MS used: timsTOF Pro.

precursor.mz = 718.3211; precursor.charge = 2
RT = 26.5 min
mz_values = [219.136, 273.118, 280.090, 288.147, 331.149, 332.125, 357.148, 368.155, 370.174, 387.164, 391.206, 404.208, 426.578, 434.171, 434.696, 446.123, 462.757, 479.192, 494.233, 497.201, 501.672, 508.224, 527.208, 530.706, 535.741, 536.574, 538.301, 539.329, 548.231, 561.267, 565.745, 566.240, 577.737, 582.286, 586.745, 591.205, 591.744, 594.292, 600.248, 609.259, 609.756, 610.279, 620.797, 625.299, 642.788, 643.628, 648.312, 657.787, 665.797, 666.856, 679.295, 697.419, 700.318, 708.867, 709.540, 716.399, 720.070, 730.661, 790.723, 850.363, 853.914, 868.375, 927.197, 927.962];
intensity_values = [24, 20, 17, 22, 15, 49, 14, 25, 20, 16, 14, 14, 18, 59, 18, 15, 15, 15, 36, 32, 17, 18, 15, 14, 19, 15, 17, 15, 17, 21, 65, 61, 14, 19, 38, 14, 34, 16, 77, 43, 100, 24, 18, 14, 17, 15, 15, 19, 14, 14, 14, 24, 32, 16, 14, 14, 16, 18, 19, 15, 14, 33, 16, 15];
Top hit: ETHELGSNFDSLS
Est. probability: 99%
Alternatives: none
Modifications: none; Formula: C60H90N16O25; Theoretical neutral mass: 1434.6263 Da; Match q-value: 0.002; Precursor neutral mass: 1434.628 Da; Specificity: one end was not made by the enzyme; Order not fixed by the main ion series: E1-H3, G6-N8
Peak assignments:
* 219.136 = y2
* 368.155 = b3
* 434.696 = b8++
* 479.192 = b4-H2O
* 497.201 = b4
* 508.224 = b9++
* 565.745 = b10++
* 582.286 = a5
* 600.248 = b11-H2O++
* 609.259 = b11++
* 610.279 = b5
* 665.797 = b12++
* 850.363 = b8-H2O
* 868.375 = b8